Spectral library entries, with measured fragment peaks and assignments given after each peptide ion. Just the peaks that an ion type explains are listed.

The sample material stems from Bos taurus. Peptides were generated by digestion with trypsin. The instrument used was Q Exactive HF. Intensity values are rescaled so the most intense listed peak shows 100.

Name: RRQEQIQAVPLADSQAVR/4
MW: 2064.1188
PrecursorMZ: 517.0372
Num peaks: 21
175.12 21 y1
183.15 14 PL-CO internal
211.14 8 PL internal
274.19 10 y2
345.22 22 y3
397.21 11 PLAD internal
406.23 8 b6(2+)
456.26 10 y4-NH3
470.26 35 b7(2+)
478.76 8 y9(2+)
505.78 100 b8(2+)
555.31 98 b9(2+)
560.32 31 y5
603.84 10 b10(2+)
660.38 35 b11(2+)
675.34 33 y6
728.38 11 y7-H2O
746.39 45 y7
753.41 12 b13(2+)
938.52 8 y9-H2O
956.51 17 y9
Conf.: 99%

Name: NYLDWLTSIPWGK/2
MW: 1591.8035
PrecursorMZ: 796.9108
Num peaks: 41
129.10 3 y1-H2O
136.08 12 Y immonium
147.11 3 y1
159.09 8 W immonium
186.12 2 y2-H2O
201.12 2 SI internal
204.13 12 y2
229.12 2 LD internal
250.12 54 a2
256.15 5 PW-CO internal
261.09 2 b2-NH3
272.17 2 WL-CO internal
278.11 26 b2
284.14 12 PW internal
300.17 2 WL internal
302.11 3 DW internal
341.16 4 PWG internal
373.19 4 b3-H2O
374.17 4 b3-NH3
390.21 8 y3
391.20 18 b3
392.18 4 YLD internal
401.22 2 WLT internal
415.20 5 LDW internal
469.26 7 y4-H2O
487.27 100 y4
489.20 2 b4-NH3
506.23 7 b4
516.25 1 DWLT internal
528.28 2 LDWL internal
600.35 5 y5
664.31 2 a5
675.28 2 b5-NH3
687.38 7 y6
692.30 4 b5
788.43 18 y7
805.39 2 b6
901.52 13 y8
1087.60 7 y9
1202.62 10 y10
1315.72 5 y11
Conf.: 99%

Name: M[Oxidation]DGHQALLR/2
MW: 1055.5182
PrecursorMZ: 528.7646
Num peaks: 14
86.10 89 L/I immonium
110.07 31 H immonium
175.12 88 y1
263.07 16 b2
271.18 33 y2-NH3
369.23 21 y6(2+)
397.74 42 y7(2+)
401.29 21 y3
455.25 20 y8(2+)
472.33 45 y4
496.76 100 precursor-CH4SO(2+)
583.36 17 y5-NH3
600.39 63 y5
794.47 22 y7
Conf.: 99%

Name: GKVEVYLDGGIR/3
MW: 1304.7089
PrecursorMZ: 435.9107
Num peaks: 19
112.09 7 R-NH3 immonium
136.08 100 Y immonium
158.09 15 y1-NH3
175.12 96 y1
186.13 11 b2
229.12 16 VE internal
271.18 10 y2-NH3
288.20 7 y2
328.19 8 VEV internal
345.23 8 y3
357.21 12 KVE internal
402.25 80 y4
414.23 12 b4
499.26 21 y5-H2O
513.30 29 b5
517.27 95 y5
612.35 6 y6-H2O
630.36 28 y6
676.37 26 b6
Conf.: 99%